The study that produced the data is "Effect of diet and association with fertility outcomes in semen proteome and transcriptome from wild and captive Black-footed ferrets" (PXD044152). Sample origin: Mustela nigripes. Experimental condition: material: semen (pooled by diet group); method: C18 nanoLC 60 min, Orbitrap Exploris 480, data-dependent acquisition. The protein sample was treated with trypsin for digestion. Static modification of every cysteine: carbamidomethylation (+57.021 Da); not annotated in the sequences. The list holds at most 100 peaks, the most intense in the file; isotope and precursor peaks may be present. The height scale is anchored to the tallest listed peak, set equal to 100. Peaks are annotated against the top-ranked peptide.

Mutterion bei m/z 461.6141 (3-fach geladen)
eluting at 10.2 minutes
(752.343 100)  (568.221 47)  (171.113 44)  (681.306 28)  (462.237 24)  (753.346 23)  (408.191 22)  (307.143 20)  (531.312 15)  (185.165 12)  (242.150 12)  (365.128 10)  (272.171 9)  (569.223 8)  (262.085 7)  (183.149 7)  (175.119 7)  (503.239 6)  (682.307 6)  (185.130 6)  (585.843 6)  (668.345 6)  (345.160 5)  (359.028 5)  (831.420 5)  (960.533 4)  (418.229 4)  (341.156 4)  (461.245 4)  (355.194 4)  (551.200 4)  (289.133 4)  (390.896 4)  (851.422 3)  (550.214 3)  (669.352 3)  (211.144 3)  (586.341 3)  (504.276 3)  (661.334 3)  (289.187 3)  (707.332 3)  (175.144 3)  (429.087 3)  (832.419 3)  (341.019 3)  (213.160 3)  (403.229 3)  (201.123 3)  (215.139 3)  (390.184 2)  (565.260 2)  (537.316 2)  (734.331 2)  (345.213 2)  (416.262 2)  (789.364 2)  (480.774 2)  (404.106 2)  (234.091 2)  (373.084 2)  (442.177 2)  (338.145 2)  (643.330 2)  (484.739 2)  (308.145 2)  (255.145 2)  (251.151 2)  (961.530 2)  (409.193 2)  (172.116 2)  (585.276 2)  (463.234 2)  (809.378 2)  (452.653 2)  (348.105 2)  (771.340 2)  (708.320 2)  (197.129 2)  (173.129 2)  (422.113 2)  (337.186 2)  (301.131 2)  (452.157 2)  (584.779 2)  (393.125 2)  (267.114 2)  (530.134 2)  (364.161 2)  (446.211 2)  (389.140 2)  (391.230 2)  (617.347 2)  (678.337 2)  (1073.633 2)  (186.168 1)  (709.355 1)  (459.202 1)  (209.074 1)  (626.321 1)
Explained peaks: y3 345.213; y8 960.533; y8 2+ 480.774; y9 1073.633; y9 2+ 537.316; y10 2+ 585.843; y10 3+ 390.896; b2 213.160; a2 185.165; a2 isotope 186.168; y10 3+ isotope 391.230; y10 2+ isotope 586.341; y8 isotope 961.530
Putative peptide: VLPLTEEKKPTK
Match confidence: fairly confident, 90%
Alternative assignments: none in contention
Modifications: none
Formula: C63H111N15O19
Calculated mass: 1381.8181 Da
Precursor mass error: +1.7 ppm
Backbone bonds with an ion: 4 of 11
Source protein: Membrane-spanning 4-domains subfamily A member 14 (MS4A14, A0A8U0N6J8)
Protein positions: 294-305
Neutral mass: 1381.820 Da
Order not shown by the fragments: V1-L2, T5-K9, P10-K12
Further peaks fit a co-eluting peptide: AVALCTCK/2 at m/z 461.73, with b2 171.113; b3 242.150; y2 307.143; y3 408.191; y4 568.221; y5 681.306; y6 752.343